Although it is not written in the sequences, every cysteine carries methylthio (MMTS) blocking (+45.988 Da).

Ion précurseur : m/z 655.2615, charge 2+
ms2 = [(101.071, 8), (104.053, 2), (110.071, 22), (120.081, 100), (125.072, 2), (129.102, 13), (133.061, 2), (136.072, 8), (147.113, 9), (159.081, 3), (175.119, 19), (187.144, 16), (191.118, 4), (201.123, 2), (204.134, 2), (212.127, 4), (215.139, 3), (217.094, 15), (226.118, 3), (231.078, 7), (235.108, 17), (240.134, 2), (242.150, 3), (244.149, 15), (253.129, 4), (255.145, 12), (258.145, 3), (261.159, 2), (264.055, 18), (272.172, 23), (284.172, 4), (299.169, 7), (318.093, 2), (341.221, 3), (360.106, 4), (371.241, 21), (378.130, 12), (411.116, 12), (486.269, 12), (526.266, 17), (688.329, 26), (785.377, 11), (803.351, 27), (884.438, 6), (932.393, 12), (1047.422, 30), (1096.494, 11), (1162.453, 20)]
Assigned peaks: 175.119: y1; 272.172: y2; 371.241: y3; 486.269: y4; 688.329: y6; 803.351: y7; 932.393: y8; 1047.422: y9; 1162.453: y10; 378.130: b3; 255.145: y2-NH3; 235.108: a2; 318.093: internal DSD; 360.106: internal DDE; 120.081: imm F
Candidate: FDDEDSDDVPR
Match probability: 0.99
Precursor error: -1.6 ppm
Explained intensity: 58%
Species: Gallus gallus
Neutral mass: 1308.508 Da
Order not shown by the fragments: S6-D7

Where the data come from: The specimen is from Gallus gallus. The sample: strain: specific-pathogen-free White Leghorn; material: spleen; time: 4 days post-infection. enzyme=trypsin. The instrument in this experiment was Q Exactive.